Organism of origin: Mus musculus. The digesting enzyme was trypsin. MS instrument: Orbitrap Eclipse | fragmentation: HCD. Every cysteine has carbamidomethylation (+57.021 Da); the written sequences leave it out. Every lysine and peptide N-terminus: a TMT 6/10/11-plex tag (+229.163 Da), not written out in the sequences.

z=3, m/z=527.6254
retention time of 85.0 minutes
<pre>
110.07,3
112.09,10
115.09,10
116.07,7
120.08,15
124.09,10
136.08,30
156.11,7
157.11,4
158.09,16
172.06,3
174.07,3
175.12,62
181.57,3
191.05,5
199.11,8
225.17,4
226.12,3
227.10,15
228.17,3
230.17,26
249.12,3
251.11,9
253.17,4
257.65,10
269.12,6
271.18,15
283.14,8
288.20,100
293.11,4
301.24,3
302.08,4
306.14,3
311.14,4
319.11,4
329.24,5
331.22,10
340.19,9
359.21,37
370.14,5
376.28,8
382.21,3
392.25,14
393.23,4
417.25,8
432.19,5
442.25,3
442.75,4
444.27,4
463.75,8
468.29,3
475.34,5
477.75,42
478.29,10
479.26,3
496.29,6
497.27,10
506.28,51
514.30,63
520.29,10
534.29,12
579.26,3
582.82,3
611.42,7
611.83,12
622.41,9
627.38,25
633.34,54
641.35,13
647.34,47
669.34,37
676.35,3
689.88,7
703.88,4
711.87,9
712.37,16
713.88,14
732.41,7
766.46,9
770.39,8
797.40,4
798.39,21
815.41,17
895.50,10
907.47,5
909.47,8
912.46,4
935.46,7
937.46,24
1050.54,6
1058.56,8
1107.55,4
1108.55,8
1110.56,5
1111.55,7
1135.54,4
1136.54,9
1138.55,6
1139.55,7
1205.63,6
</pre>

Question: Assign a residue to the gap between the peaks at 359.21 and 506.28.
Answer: Gap of 147.07 observed, consistent with residue mass 147.07 for phenylalanine (F).

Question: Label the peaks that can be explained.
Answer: 175.12 [y(1)]; 288.20 [y(2)]; 417.25 [y(3)]; 514.30 [y(4)]; 257.65 [y(4)^2+]; 627.38 [y(5)]; 392.25 [y(6)^2+]; 611.83 [y(9)^2+]; 359.21 [b(1)]; 506.28 [b(2)]; 669.34 [b(3)]; 798.39 [b(4)]; 477.75 [b(5)^2+]; 534.29 [b(6)^2+]; 582.82 [b(7)^2+]; 647.34 [b(8)^2+]; 703.88 [b(9)^2+]; 157.11 [y(1)-H2O]; 158.09 [y(1)-NH3]; 271.18 [y(2)-NH3]; 496.29 [y(4)-H2O]; 497.27 [y(4)-NH3]; 766.46 [y(6)-NH3]; 895.50 [y(7)-NH3]; 1058.56 [y(8)-NH3]; 1205.63 [y(9)-NH3]; 937.46 [b(5)-NH3]; 1050.54 [b(6)-NH3]; 331.22 [a(1)]; 478.29 [a(2)]; 641.35 [a(3)]; 770.39 [a(4)]; 199.11 [int(PE-CO)]; 227.10 [int(PE)]; 283.14 [int(FY-CO)]; 293.11 [int(YE)]; 311.14 [int(FY)]; 340.19 [int(LPE)]; 112.09 [R-NH3 immonium]; 120.08 [F immonium]; 136.08 [Y immonium]; 230.17 [whole tag]

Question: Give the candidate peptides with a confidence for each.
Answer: EFYERLPELR
Confidence: very strong, 99%

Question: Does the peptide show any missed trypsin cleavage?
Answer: 1 altogether: after R5.

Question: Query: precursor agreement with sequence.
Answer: Expected m/z 527.6260; deviation -1.1 ppm.

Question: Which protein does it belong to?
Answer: Glycogen phosphorylase, brain form (Pygb, Q8CI94), residues 731 to 740.